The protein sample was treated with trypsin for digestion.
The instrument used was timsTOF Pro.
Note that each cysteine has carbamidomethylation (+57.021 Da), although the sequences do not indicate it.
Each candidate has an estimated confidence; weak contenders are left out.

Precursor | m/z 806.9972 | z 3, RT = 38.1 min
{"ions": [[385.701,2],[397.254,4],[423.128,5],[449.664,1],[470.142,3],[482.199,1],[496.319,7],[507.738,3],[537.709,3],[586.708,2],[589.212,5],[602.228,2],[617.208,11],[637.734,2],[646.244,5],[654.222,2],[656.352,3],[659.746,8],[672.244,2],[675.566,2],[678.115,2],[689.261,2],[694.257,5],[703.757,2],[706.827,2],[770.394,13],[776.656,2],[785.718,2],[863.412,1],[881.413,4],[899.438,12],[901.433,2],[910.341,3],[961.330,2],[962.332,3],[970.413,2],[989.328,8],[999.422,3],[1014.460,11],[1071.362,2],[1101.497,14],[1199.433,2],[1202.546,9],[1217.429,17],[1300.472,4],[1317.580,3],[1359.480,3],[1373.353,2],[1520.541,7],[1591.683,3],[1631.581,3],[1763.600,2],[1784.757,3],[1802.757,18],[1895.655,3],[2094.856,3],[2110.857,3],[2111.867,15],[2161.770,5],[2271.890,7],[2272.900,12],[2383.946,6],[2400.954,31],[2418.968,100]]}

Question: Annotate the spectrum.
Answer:
397.254	y3 +HLK
496.319	y4 +V
656.352	y5 +C
770.394	y6 +N
385.701	y6++
899.438	y7 +E
1014.460	y8 +D
507.738	y8++
1101.497	y9 +S
1202.546	y10 +T
1317.580	y11 +D
1802.757	y15
970.413	y16++ +H
2111.867	y18 +DG
2271.890	y19 +C
423.128	b3 +FCD
617.208	b5 +GH
989.328	b8 +PDC
1217.429	b10 +LD
659.746	b11++ +T
1520.541	b13 +SD
1763.600	b15 +EN
962.332	b16++ +C
2272.900	b19 +VHL
881.413	y7-H2O
706.827	y12-H2O++
1784.757	y15-H2O
2094.856	y18-NH3
1199.433	b10-H2O
1300.472	b11-H2O
694.257	b12-H2O++
1631.581	b14-H2O
589.212	a5
961.330	a8
2418.968	precursor
470.142	internal CDGH

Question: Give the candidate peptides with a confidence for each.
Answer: FCDGHPDCLDTSDENCVHLK (0.99)

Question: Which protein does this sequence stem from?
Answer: EGF-like domain-containing protein (A0A8C7SEL4, Oncorhynchus mykiss), residues 1325 to 1344 (shared; other genes: 6).

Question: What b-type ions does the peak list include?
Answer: b3, b5, b8, b10, b11, b13, b15, b16 and b19.

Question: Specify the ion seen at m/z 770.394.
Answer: The peak at m/z 770.394 is y6: the last 6 residues (NCVHLK), charge 1+.

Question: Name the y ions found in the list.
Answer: y3, y4, y5, y6, y7, y8, y9, y10, y11, y15, y16, y18 and y19.